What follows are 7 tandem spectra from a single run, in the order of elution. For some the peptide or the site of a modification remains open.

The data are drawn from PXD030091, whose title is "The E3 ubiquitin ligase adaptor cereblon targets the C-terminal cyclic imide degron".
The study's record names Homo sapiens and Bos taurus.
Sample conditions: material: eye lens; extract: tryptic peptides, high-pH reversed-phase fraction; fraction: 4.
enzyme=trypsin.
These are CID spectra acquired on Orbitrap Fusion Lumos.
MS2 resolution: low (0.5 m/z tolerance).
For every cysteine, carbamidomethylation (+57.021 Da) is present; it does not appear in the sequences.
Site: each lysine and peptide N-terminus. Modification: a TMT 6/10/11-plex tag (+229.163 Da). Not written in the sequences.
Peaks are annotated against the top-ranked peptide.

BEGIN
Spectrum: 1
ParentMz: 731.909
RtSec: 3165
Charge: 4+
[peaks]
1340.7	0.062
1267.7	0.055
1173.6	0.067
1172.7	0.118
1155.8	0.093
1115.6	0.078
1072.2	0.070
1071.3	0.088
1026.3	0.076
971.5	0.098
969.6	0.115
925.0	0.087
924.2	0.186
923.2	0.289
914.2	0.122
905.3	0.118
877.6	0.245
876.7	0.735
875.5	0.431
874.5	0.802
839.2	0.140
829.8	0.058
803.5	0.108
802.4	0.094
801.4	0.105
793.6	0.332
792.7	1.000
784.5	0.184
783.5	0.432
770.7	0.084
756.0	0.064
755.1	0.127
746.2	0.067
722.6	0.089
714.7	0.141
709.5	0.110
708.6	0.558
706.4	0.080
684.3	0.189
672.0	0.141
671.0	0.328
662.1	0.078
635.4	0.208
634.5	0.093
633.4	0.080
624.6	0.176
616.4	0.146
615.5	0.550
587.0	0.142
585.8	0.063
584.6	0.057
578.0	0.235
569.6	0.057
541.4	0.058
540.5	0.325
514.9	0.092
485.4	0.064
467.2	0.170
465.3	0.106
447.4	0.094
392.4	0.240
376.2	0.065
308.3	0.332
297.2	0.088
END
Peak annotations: 376.2 is y1+ +K | 447.4 is y2+ +A | 615.5 is y4+ +PA | 308.3 is y4++ | 783.5 is y6+ +PA | 392.4 is y6++ | 540.5 is y9++ +PAQ | 624.6 is y11++ +PA | 708.6 is y13++ +PA | 792.7 is y15++ +PA | 876.7 is y17++ +PA | 905.3 is y18++ +G | 706.4 is b6+ | 874.5 is b8+ +PA | 1115.6 is b11+ +PGS | 1172.7 is b12+ +G | 587.0 is b12++ | 1340.7 is b14+ +PA | 671.0 is b14++ | 755.1 is b16++ +PA | 839.2 is b18++ +PA | 923.2 is b20++ +PA | 1071.3 is b23++ +PAQ | 662.1 is b14-H2O++ | 746.2 is b16-H2O++ | 914.2 is b20-H2O++ | 803.5 is b7+ or b17++ | 971.5 is b9+ or b21++ | 616.4 is y4+ isotope | 784.5 is y6+ isotope | 875.5 is b8+ isotope | 1173.6 is b12+ isotope
Putative peptide: AGPPPGPAPGSGPAPAPAPAPAQPAPAAK isolated at M+1 [0.90]
Cleavages seen: 12 of 28

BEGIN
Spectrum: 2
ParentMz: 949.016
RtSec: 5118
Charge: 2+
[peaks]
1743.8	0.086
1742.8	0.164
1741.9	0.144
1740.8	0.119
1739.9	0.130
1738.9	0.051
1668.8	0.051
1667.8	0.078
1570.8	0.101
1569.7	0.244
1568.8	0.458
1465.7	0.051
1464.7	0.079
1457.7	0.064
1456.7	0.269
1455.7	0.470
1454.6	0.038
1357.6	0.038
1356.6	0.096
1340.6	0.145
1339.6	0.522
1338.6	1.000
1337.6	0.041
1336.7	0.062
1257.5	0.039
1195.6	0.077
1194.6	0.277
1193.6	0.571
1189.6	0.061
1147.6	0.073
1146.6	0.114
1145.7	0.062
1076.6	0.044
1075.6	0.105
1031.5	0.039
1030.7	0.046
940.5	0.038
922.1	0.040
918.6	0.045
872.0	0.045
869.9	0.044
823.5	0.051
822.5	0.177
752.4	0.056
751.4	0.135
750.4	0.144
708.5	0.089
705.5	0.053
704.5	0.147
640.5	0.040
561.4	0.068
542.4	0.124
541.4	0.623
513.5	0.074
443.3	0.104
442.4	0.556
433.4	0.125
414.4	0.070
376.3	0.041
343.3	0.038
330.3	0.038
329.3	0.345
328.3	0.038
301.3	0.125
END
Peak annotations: 376.3 is y1+ +K | 433.4 is y2+ +G | 561.4 is y3+ +Q | 708.5 is y4+ +F | 822.5 is y5+ +N | 1193.6 is y8+ +E(-h2o)ME | 1356.6 is y9+ +Y | 1455.7 is y10+ +V | 1568.8 is y11+ +I | 329.3 is b1+ +V | 442.4 is b2+ +I | 541.4 is b3+ +V | 704.5 is b4+ +Y | 1075.6 is b7+ +E(-h2o)ME | 1189.6 is b8+ +N | 1336.7 is b9+ +F | 1464.7 is b10+ +Q | 1338.6 is y9-H2O+ | 301.3 is a1+ | 414.4 is a2+ | 513.5 is a3+ | 918.6 is a6+ | 443.3 is b2+ isotope | 542.4 is b3+ isotope | 705.5 is b4+ isotope | 823.5 is y5+ isotope | 1076.6 is b7+ isotope | 1194.6 is y8+ isotope | 1337.6 is b9+ isotope | 1339.6 is y9-H2O+ isotope | 1357.6 is y9+ isotope | 1456.7 is y10+ isotope | 1465.7 is b10+ isotope | 1569.7 is y11+ isotope
Putative peptide: VIVYE(-h2o)MENFQGK [0.45] / VIVYEME(-h2o)NFQGK [0.40]

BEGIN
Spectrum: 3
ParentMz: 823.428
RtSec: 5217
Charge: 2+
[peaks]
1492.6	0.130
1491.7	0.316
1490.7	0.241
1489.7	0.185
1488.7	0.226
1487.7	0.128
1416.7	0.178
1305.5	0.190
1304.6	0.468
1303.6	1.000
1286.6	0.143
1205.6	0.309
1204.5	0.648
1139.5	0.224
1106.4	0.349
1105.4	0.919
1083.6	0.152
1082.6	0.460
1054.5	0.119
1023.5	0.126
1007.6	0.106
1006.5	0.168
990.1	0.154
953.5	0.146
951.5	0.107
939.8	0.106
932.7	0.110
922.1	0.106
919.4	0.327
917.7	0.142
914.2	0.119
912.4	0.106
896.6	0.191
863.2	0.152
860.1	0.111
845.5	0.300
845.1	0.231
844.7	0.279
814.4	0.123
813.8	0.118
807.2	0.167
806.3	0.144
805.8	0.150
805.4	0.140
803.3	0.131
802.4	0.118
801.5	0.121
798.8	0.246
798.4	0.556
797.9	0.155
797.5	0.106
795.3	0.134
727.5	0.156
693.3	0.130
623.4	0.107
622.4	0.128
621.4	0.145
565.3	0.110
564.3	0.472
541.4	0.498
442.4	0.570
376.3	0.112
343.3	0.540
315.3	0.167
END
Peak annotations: 564.3 is y5+ | 693.3 is y6+ +E | 919.4 is y8+ +D(-h2o)E | 1105.4 is y9+ +W | 1204.5 is y10+ +V | 1303.6 is y11+ +V | 343.3 is b1+ +I | 442.4 is b2+ +V | 541.4 is b3+ +V | 727.5 is b4+ +W | 953.5 is b6+ +D(-h2o)E | 1082.6 is b7+ +E | 1139.5 is b8+ +G | 805.4 is y7-NH3+ | 315.3 is a1+ | 1054.5 is a7+ | 1286.6 is b9+ or y11-NH3+ | 814.4 is precursor-H2O++ | 565.3 is y5+ isotope | 1083.6 is b7+ isotope | 1106.4 is y9+ isotope | 1205.6 is y10+ isotope | 1304.6 is y11+ isotope
Putative peptide: IVVWD(-h2o)EEGFQGR [0.60] / IVVWDE(-h2o)EGFQGR [0.25]

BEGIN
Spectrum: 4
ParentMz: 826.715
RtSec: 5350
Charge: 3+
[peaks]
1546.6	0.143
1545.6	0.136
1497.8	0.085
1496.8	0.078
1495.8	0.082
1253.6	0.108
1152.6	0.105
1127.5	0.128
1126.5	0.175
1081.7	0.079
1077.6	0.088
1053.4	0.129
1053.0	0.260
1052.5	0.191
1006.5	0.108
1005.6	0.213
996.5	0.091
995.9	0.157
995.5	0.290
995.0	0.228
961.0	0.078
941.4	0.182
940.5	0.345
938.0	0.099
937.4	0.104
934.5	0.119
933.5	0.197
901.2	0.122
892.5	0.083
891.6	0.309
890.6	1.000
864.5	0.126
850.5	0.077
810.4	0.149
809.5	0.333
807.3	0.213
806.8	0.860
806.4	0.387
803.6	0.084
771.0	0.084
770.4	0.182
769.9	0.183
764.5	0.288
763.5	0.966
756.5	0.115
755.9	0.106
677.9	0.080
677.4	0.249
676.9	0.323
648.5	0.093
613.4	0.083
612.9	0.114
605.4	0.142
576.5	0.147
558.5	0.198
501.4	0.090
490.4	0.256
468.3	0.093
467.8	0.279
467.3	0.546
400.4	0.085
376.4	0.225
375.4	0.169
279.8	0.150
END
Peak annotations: 375.4 is y3+ +SIR | 490.4 is y4+ +D | 605.4 is y5+ +N(deam) | 809.5 is y7+ +GF | 940.5 is y8+ +M | 1126.5 is y9+ +W | 1545.6 is y12+ +YQQ | 961.0 is y15++ +YPD | 558.5 is b3+ +RGD | 279.8 is b3++ | 933.5 is b6+ +YPD | 467.3 is b6++ | 612.9 is b8++ +YQ | 676.9 is b9++ +Q | 769.9 is b10++ +W | 937.4 is b13++ +MGF | 995.0 is b14++ +N(deam) | 1052.5 is b15++ +D | 1152.6 is b17++ +SI | 810.4 is y7+ isotope | 934.5 is b6+ isotope | 941.4 is y8+ isotope | 1127.5 is y9+ isotope | 1546.6 is y12+ isotope
Putative peptide: RGDYPDYQQWMGFN(deam)DSIR [0.98]
Cleavages seen: 10 of 17

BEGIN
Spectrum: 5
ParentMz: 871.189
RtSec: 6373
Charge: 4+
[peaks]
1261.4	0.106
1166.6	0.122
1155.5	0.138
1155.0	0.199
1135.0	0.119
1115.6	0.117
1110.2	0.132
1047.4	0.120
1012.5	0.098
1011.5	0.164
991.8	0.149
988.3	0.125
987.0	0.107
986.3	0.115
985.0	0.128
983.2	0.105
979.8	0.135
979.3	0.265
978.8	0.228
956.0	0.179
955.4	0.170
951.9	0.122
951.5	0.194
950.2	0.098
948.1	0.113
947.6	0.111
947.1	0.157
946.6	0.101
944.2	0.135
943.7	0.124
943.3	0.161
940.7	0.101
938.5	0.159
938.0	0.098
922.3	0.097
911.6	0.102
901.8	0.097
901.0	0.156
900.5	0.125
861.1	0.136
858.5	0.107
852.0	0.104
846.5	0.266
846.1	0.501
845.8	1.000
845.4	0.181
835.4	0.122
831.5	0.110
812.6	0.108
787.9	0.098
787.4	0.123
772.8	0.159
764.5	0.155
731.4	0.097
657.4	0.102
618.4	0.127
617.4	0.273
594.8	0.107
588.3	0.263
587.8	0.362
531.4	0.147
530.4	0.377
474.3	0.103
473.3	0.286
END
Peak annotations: 473.3 is y2+ +PK | 530.4 is y3+ +G | 617.4 is y4+ +S | 764.5 is y5+ +F | 1166.6 is y9+ | 831.5 is y14++ | 911.6 is y15++ +C | 846.5 is b5+ | 587.8 is b8++ +NVD | 787.4 is b12++ | 474.3 is y2+ isotope | 618.4 is y4+ isotope
Putative peptide: YRLPSNVDQSALSCSLSADGMLTFSGPK and a sodium ion in place of a proton (+21.982 Da), position not fixed by the fragments [0.90]

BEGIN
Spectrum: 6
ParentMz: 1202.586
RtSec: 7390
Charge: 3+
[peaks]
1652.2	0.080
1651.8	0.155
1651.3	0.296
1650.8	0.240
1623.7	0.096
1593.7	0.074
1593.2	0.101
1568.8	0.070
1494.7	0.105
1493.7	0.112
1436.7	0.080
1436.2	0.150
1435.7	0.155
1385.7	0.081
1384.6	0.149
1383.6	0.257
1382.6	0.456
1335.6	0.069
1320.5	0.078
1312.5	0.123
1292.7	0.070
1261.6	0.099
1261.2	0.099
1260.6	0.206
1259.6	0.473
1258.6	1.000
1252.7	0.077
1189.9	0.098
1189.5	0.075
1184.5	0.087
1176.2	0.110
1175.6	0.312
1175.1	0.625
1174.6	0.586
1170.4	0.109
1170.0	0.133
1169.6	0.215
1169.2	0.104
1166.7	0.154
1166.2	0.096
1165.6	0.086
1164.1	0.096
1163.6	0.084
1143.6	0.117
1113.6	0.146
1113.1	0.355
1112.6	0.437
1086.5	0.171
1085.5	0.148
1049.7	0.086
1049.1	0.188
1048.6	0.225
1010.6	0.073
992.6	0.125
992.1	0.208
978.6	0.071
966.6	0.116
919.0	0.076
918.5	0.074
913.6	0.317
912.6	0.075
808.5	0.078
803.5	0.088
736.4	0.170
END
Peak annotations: 736.4 is y6+ | 1085.5 is y9+ +FSD | 1184.5 is y10+ +V | 1382.6 is y12+ +PT | 1174.6 is y18++ | 1086.5 is b8+ | 1143.6 is b9+ +G | 1258.6 is b10+ +N(deam) | 808.5 is b11++ +K | 918.5 is b13++ +GY | 992.1 is b14++ +F | 1048.6 is b15++ +I | 1112.6 is b16++ +Q | 1435.7 is b22++ | 1593.2 is b25++ +VTD | 1650.8 is b26++ +D | 1493.7 is y13-NH3+ | 803.5 is b6+ or y14-H2O++ | 1259.6 is b10+ isotope | 1383.6 is y12+ isotope | 1494.7 is y13-NH3+ isotope
Putative peptide: LECGGGPWGN(deam)KGYFIQPTVFSDVTDDMR [0.99]
Cleavages seen: 13 of 27

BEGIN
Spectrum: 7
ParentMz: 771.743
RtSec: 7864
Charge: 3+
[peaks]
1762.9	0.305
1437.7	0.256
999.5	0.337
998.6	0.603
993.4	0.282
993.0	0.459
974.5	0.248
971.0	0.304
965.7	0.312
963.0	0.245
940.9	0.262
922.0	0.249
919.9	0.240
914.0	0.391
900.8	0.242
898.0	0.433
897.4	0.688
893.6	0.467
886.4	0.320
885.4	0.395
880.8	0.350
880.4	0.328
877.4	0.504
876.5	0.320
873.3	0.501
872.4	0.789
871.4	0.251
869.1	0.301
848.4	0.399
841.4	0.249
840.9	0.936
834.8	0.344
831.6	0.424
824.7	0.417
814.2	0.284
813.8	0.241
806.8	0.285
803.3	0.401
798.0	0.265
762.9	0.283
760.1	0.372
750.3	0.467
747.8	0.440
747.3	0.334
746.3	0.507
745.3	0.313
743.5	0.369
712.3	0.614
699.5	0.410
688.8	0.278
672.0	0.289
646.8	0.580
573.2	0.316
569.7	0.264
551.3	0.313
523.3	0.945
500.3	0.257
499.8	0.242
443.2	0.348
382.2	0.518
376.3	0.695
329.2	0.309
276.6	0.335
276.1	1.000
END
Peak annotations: 551.3 is y4+ | 276.1 is y4++ | 382.2 is y6++ +PN(deam) | 876.5 is y7+ +L | 872.4 is y14++ | 993.0 is y16++ +LE | 329.2 is b1+ +V | 699.5 is b5+ | 885.4 is b6+ +W | 998.6 is b7+ +I | 499.8 is b7++ | 573.2 is b8++ +F | 1437.7 is b10+ +YE | 824.7 is b12++ +LP | 1762.9 is b13+ +N(deam) | 999.5 is b7+ isotope
Putative peptide: VLEGAWIFYELPN(deam)YRGR [0.98]
Cleavages seen: 10 of 16